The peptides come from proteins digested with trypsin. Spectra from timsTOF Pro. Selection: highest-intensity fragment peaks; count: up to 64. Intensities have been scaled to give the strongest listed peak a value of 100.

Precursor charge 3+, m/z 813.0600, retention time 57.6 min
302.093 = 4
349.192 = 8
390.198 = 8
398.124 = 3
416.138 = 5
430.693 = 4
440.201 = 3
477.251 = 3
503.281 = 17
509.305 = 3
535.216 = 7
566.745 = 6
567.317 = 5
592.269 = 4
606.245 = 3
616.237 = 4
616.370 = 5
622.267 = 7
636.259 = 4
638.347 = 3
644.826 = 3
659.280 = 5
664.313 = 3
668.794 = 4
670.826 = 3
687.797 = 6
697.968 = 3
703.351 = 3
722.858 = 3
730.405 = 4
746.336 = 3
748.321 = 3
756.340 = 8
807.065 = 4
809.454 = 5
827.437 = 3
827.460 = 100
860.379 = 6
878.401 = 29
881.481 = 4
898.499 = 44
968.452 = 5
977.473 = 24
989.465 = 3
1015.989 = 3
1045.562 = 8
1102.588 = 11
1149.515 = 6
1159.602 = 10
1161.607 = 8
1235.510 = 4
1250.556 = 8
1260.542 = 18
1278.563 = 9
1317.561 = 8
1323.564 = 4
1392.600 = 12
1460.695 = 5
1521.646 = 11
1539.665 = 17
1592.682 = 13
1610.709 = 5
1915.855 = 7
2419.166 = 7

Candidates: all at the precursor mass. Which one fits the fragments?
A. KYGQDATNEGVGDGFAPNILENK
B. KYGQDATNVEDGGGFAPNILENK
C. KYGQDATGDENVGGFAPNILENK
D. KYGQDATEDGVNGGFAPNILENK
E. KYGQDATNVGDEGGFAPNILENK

Best fit: E

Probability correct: 0.99
Fragment assignments: b3 = 349.192; y3 = 390.198; b8-H2O++ = 430.693; b4 = 477.251; y4 = 503.281; b11-NH3++ = 566.745; internal PNILE = 567.317; b5 = 592.269; y5 = 616.370; y12++ = 644.826; b13-H2O++ = 659.280; b14-H2O++ = 687.797; y6 = 730.405; b7-H2O = 746.336; parent-H2O+++ = 807.065; y7-H2O = 809.454; y7 = 827.460; b8-H2O = 860.379; b8 = 878.401; y8-NH3 = 881.481; y8 = 898.499; b9 = 977.473; b20-NH3++ = 1015.989; y9 = 1045.562; y10 = 1102.588; b11 = 1149.515; y11 = 1159.602; a12 = 1250.556; b12-H2O = 1260.542; b12 = 1278.563; b13-H2O = 1317.561; b14 = 1392.600; y14 = 1460.695; b15-H2O = 1521.646; b15 = 1539.665; b16-H2O = 1592.682; b16 = 1610.709